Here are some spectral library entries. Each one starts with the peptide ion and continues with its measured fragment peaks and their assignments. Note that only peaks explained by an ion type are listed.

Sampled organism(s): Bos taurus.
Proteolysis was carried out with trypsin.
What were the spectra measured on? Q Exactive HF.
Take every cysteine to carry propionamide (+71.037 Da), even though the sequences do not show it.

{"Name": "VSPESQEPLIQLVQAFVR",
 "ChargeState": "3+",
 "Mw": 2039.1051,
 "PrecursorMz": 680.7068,
 "x": [159.114, 175.118, 211.143, 227.103, 242.150, 421.252, 442.192, 492.288, 571.231, 620.352, 719.420, 757.326, 832.499, 943.540, 960.552, 967.472, 1073.650, 1283.786],
 "relInt": [13, 22, 17, 28, 30, 15, 16, 58, 39, 72, 100, 26, 69, 24, 65, 31, 18, 20],
 "ann": ["a2", "y1", "int PL", "int PE", "int IQ", "y3", "int PESQ", "y4", "int PESQE", "y5", "y6", "b7", "y7", "y8-NH3", "y8", "b9", "y9", "y11"]}
P(correct): 99%

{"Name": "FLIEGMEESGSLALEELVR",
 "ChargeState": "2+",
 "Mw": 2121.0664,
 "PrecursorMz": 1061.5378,
 "x": [175.119, 233.164, 243.134, 261.091, 261.160, 274.186, 300.155, 374.249, 387.273, 447.157, 516.314, 645.350, 758.443, 829.472, 942.567, 1029.594, 1086.616, 1173.646, 1284.686, 1302.691, 1413.738, 1431.721, 1562.757, 1619.796, 1748.825],
 "relInt": [41, 64, 22, 13, 87, 16, 24, 14, 24, 17, 32, 30, 27, 38, 24, 18, 78, 91, 21, 83, 15, 59, 37, 100, 43],
 "ann": ["y1", "a2", "int IE", "int ME", "b2", "y2", "int IEG", "b3", "y3", "int EGME", "y4", "y5", "y6", "y7", "y8", "y9", "y10", "y11", "y12-H2O", "y12", "y13-H2O", "y13", "y14", "y15", "y16"]}
P(correct): 99%

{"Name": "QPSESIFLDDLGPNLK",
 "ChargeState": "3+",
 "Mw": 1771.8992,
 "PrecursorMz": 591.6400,
 "x": [129.103, 143.118, 147.113, 171.112, 201.123, 212.103, 217.082, 229.119, 233.165, 260.198, 261.159, 269.125, 344.145, 376.187, 382.209, 425.167, 471.293, 511.212, 512.200, 528.314, 624.295, 641.402, 642.302, 756.424, 771.369, 789.378, 871.452, 984.543, 1114.502],
 "relInt": [18, 9, 19, 16, 21, 10, 15, 11, 10, 12, 11, 8, 14, 8, 10, 12, 37, 8, 12, 100, 27, 28, 29, 29, 34, 20, 47, 11, 13],
 "ann": ["y1-H2O", "int LG-CO", "y1", "int LG", "int SI", "int PN", "int SE", "int LD", "int IF-CO", "y2", "int IF", "int GPN", "int LDD", "int FLD", "int LGPN", "b4-NH3", "y4", "b5-H2O", "b5-NH3", "y5", "b6-H2O", "y6", "b6", "y7", "b7-H2O", "b7", "y8", "y9", "b10-H2O"]}
P(correct): 99%